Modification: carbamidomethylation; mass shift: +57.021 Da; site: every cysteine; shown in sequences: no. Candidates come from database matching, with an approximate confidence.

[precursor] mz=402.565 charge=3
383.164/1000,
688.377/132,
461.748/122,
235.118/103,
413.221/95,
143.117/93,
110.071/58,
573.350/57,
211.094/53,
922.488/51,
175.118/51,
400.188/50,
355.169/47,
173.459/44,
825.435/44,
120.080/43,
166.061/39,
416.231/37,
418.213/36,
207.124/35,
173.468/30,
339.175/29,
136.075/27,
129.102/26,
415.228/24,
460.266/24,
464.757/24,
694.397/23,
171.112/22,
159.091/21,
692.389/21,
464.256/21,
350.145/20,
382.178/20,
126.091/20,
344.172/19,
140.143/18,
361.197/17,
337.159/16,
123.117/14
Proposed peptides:
  LGIPHDLVWR - 0.99
Mods: none; Chemical formula: C57H88N16O13; Theoretical neutral mass: 1204.6717 Da; Share of listed intensity explained: 31%; Bond coverage: 8 of 9; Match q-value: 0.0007; Observed mass: 1204.673 Da
Ion assignments:
175.118 → y(1)
361.197 → y(2)
460.266 → y(3)
573.350 → y(4)
688.377 → y(5)
825.435 → y(6)
413.221 → y(6)^2+
922.488 → y(7)
461.748 → y(7)^2+
171.112 → b(2)
344.172 → y(2)-NH3
143.117 → a(2)
350.145 → int(PHD)
110.071 → imm(H)
159.091 → imm(W)

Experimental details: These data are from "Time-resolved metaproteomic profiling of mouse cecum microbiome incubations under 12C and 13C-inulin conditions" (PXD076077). Cleavage enzyme: trypsin. MS/MS on Orbitrap Fusion, fragmentation by HCD.